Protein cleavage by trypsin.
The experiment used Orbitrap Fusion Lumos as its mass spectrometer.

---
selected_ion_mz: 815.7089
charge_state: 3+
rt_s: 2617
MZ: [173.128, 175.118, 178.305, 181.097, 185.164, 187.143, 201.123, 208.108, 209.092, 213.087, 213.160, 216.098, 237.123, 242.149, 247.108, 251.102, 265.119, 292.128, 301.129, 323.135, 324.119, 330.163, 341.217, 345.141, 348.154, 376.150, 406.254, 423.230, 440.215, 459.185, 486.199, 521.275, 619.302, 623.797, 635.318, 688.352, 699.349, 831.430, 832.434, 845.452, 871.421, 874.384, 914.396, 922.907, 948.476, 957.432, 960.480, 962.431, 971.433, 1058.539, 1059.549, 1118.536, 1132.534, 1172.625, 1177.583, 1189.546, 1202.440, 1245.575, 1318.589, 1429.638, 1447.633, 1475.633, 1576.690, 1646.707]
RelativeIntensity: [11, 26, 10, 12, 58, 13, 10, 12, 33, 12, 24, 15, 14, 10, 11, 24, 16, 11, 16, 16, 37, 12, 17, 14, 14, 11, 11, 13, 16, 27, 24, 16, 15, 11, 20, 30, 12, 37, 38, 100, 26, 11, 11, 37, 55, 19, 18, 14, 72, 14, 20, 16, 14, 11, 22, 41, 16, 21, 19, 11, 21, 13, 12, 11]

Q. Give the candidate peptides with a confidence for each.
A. VLQYTTYEEEGGDDPLNDMKK, probability 0.99

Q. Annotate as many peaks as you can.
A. 845.452 [y_7], 971.433 [y_17(2+)], 185.164 [a_2], 1189.546 [y_11], 213.160 [b_2], 1447.633 [y_13], 635.318 [y_5], 1318.589 [y_12], 960.480 [y_8], 341.217 [b_3], 440.215 [int DPLN], 521.275 [y_4], 1132.534 [y_10], 423.230 [y_7(2+)], 1576.690 [y_14], 699.349 [int PLNDMK], 406.254 [y_3], 1429.638 [y_13-H2O]

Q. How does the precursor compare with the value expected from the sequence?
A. Referenced to the computed m/z of 815.7091, the error is -0.2 ppm.

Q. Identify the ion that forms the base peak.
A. At m/z 845.452: y_7, corresponding to the last 7 residues (PLNDMKK), charge 1+.

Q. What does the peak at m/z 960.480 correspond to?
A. m/z 960.480 = y_8; the last 8 residues (DPLNDMKK), charge 1+.

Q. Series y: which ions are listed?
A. y3, y4, y5, y7, y8, y10, y11, y12, y13, y14 and y17.